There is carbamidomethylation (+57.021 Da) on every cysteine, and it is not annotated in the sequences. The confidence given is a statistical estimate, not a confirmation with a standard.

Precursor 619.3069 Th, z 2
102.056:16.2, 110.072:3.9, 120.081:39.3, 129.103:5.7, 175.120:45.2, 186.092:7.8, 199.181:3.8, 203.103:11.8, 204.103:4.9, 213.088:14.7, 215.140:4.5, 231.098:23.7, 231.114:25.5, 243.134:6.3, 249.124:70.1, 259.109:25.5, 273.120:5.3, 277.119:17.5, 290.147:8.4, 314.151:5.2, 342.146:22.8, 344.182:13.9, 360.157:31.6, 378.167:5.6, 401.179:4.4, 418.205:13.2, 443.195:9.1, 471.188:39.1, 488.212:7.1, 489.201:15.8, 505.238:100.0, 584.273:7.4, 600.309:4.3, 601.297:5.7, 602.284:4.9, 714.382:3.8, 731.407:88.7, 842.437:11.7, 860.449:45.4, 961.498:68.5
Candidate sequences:
#1 EFTELLSQDR	99%
Modifications: none; Formula: C53H84N14O20; Calculated mass: 1236.5986 Da; Precursor mass error: +0.5 ppm; Matched intensity: 84%; Species: Homo sapiens; Residues the ladder does not order: E1-F2
Fragment matches:
a1 102.06
imm(F) 120.08
y1 175.12
internal TE-CO 203.10
internal TE-H2O 213.09
internal EL-CO 215.14
internal TE 231.10
internal EL 243.13
a2 249.12
b2-H2O 259.11
y2-NH3 273.12
b2 277.12
y2 290.15
internal TEL 344.18
b3-H2O 360.16
b3 378.17
y3-NH3 401.18
y3 418.21
y4-NH3 488.21
b4-H2O 489.20
y4 505.24
y5-H2O 600.31
y5-NH3 601.30
b5-H2O 602.28
y6-NH3 714.38
y6 731.41
y7-H2O 842.44
y7 860.45
y8 961.50

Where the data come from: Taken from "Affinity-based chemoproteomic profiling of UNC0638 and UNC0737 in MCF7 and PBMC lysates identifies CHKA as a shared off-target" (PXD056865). The biological material was derived from Homo sapiens. Lysates competed with 20 µM compound or DMSO, enriched on UNC0965 streptavidin beads, eluted, reduced, alkylated, precipitated, trypsin digested, SPE desalted; nano-UPLC EASY-spray C18, 60 min gradient, Q Exactive DDA top15 HCD, label-free quantification. The sample: strain: MCF7; material: whole cell lysate; extract: affinity pull-down on immobilised UNC0965 (biotinylated UNC0638). Protease used: trypsin. Instrument: Q Exactive. Charge deconvolution was applied to those fragments whose charge was readable.